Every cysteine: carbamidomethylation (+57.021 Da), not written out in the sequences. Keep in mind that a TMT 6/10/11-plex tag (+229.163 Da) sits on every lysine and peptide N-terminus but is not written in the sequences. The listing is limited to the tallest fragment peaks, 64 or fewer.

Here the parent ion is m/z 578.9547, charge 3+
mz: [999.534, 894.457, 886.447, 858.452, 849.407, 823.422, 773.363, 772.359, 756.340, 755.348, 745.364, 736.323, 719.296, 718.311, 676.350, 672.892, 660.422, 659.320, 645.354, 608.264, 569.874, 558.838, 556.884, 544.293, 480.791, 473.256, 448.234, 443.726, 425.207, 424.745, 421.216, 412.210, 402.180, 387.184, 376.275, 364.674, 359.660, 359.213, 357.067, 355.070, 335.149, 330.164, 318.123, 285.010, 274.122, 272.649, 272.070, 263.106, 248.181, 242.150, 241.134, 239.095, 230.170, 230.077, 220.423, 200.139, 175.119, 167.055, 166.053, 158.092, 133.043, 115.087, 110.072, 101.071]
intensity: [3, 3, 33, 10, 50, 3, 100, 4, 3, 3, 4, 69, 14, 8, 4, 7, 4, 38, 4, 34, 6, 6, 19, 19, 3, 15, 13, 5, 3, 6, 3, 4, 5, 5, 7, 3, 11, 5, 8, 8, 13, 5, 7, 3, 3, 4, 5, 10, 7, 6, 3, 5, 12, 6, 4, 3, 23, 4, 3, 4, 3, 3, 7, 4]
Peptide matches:
- ENADNIIQCLCR [99%]
Mods: only the fixed ones
Molecular formula: C67[13C]4H120N21[15N]O24S2
Precursor mass error: +1.8 ppm
Matched intensity: 72%
Organism: Oceanidesulfovibrio marinus
Observed mass: 1733.842 Da
Order not fixed by the main ion series: none
Interpreted peaks:
* 175.119 = y_1
* 335.149 = y_2
* 448.234 = y_3
* 608.264 = y_4
* 736.323 = y_5
* 849.407 = y_6
* 425.207 = y_6++
* 359.213 = b_1
* 473.256 = b_2
* 544.293 = b_3
* 659.320 = b_4
* 773.363 = b_5
* 886.447 = b_6
* 999.534 = b_7
* 158.092 = y_1-NH3
* 318.123 = y_2-NH3
* 719.296 = y_5-NH3
* 755.348 = b_5-H2O
* 756.340 = b_5-NH3
* 745.364 = a_5
* 858.452 = a_6
* 230.077 = internal DN
* 242.150 = internal IQ
* 274.122 = internal CL
* 402.180 = internal IQC
* 101.071 = Q immonium
* 133.043 = C(cam) immonium
* 230.170 = tag ion

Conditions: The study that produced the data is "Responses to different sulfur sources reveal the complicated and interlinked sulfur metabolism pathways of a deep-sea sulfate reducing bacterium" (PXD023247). Taxon: Oceanidesulfovibrio marinus. Sample details: run type: fraction series; strain: CS1; material: cells. Peptides were produced with trypsin as the protease. Acquisition details: instrument Q Exactive Plus, fragmentation HCD.